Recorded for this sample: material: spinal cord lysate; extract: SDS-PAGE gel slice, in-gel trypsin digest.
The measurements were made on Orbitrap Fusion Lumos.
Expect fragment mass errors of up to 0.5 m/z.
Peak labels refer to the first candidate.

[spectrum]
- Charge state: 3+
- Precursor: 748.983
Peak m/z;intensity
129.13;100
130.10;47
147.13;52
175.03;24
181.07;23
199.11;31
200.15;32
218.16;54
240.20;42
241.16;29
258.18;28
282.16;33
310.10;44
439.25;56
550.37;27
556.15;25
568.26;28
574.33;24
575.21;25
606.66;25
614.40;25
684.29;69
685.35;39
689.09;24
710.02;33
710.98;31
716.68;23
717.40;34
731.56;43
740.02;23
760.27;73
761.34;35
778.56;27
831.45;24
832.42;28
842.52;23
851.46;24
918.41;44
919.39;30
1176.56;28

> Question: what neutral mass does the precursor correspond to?
A neutral mass of 2243.927 Da follows from (m/z − 1.00728) × 3.

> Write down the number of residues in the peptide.
Length: 19 residues.

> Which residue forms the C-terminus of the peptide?
Lysine, K.

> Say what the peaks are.
y1-H2O at 129.13 | y7 at 760.27 | b5 at 684.29 | y2 at 218.16 | y1 at 147.13 | y9 at 918.41 | b5 isotope at 685.35 | y7 isotope at 761.34 | y2-H2O at 200.15 | b2-H3PO4 at 199.11 | y9 isotope at 919.39 | b15-H3PO4 3+ at 568.26 | y11 at 1176.56 | y5 at 574.33 | y8 at 831.45

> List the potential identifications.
{"ES(+79.97)EEEEKKEESAGEEQVAK": "almost certain"}

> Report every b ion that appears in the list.
b5.